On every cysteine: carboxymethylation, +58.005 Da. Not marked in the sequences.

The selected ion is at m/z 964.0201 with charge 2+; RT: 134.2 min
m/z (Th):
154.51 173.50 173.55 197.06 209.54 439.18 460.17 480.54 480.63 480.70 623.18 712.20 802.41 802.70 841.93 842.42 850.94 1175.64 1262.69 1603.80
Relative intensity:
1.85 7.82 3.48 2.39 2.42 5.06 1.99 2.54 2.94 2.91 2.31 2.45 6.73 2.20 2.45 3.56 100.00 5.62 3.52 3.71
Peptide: LLPPEDSPLWQYLLSR [probable, 90%]
Modified residues: none
Monoisotopic mass: 1926.0251 Da
Precursor mass error: +0.3 ppm
Bond coverage: 4 of 15
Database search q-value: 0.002
Organism: Sus scrofa
Precursor neutral mass: 1926.026 Da
Peak assignments:
mz,ion
439.18,int(PPED)
802.41,y13++
841.93,y14-H2O++
842.42,y14-NH3++
850.94,y14++
1175.64,y9
1262.69,y10
1603.80,y13

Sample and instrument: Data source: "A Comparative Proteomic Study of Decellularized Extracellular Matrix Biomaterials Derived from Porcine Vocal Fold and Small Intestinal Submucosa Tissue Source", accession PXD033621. The biological material was derived from Sus scrofa. The sample: material: vocal fold; treatment: decellularized. Protein cleavage by trypsin. Measured on Orbitrap Fusion.